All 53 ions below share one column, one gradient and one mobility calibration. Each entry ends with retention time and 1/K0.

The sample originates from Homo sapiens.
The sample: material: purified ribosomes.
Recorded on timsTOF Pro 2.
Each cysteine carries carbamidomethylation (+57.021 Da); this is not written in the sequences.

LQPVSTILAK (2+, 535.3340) RT 61.4 min; 1/K0 = 0.862
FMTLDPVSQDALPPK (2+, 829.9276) RT 80.5 min; 1/K0 = 1.052
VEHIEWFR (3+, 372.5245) RT 53.6 min; 1/K0 = 0.729
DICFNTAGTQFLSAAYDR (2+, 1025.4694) RT 94.0 min; 1/K0 = 1.166
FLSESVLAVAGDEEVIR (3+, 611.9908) RT 92.0 min; 1/K0 = 0.904
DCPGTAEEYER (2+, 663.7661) RT 21.5 min; 1/K0 = 0.941
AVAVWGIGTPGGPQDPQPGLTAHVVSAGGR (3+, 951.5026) RT 81.0 min; 1/K0 = 1.006
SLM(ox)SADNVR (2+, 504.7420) RT 16.7 min; 1/K0 = 0.821
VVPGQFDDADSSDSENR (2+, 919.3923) RT 37.8 min; 1/K0 = 1.066
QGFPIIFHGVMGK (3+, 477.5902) RT 81.6 min; 1/K0 = 0.797
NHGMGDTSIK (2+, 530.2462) RT 12.2 min; 1/K0 = 0.838
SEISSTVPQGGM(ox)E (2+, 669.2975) RT 37.1 min; 1/K0 = 0.940
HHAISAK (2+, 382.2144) RT 1.7 min; 1/K0 = 0.739
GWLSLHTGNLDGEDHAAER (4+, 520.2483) RT 56.7 min; 1/K0 = 0.819
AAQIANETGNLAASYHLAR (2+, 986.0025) RT 58.0 min; 1/K0 = 1.200
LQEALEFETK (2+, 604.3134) RT 53.7 min; 1/K0 = 0.902
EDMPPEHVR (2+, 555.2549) RT 19.4 min; 1/K0 = 0.856
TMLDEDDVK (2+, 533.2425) RT 33.7 min; 1/K0 = 0.874
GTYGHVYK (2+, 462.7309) RT 11.4 min; 1/K0 = 0.792
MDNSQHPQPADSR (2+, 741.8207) RT 9.6 min; 1/K0 = 0.981
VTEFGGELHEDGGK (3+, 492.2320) RT 32.1 min; 1/K0 = 0.810
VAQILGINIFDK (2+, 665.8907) RT 96.7 min; 1/K0 = 0.966
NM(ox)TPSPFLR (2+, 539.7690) RT 47.1 min; 1/K0 = 0.856
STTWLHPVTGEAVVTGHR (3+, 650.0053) RT 54.6 min; 1/K0 = 0.927
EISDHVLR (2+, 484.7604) RT 25.0 min; 1/K0 = 0.834
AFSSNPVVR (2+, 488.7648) RT 33.2 min; 1/K0 = 0.813
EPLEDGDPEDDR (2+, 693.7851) RT 26.8 min; 1/K0 = 0.929
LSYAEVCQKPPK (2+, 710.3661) RT 31.8 min; 1/K0 = 0.998
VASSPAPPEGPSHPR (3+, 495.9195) RT 19.8 min; 1/K0 = 0.691
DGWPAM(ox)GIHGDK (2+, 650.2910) RT 33.9 min; 1/K0 = 0.934
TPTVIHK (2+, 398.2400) RT 12.6 min; 1/K0 = 0.740
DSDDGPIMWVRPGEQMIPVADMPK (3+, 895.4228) RT 101.6 min; 1/K0 = 0.975
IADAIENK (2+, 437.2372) RT 19.6 min; 1/K0 = 0.760
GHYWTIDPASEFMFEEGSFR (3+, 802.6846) RT 98.9 min; 1/K0 = 0.920
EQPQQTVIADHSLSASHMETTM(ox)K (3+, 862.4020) RT 42.3 min; 1/K0 = 0.998
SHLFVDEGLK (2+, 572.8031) RT 46.0 min; 1/K0 = 0.896
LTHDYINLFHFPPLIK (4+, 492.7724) RT 99.7 min; 1/K0 = 0.823
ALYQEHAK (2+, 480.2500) RT 10.7 min; 1/K0 = 0.825
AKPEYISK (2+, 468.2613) RT 11.6 min; 1/K0 = 0.792
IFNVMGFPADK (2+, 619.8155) RT 82.0 min; 1/K0 = 0.913
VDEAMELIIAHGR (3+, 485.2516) RT 68.0 min; 1/K0 = 0.798
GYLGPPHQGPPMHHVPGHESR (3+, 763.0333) RT 26.1 min; 1/K0 = 0.916
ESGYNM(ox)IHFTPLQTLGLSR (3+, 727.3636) RT 86.8 min; 1/K0 = 0.913
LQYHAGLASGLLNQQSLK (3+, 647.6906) RT 66.7 min; 1/K0 = 0.960
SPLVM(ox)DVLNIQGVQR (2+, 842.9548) RT 82.0 min; 1/K0 = 1.044
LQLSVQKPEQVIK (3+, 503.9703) RT 54.1 min; 1/K0 = 0.789
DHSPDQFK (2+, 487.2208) RT 13.1 min; 1/K0 = 0.811
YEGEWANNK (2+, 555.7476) RT 21.2 min; 1/K0 = 0.850
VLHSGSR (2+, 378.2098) RT 3.5 min; 1/K0 = 0.741
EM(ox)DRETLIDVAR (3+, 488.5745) RT 44.3 min; 1/K0 = 0.748
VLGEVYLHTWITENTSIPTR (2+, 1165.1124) RT 91.1 min; 1/K0 = 1.323
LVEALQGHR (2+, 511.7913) RT 22.8 min; 1/K0 = 0.864
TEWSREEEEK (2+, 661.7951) RT 14.0 min; 1/K0 = 0.934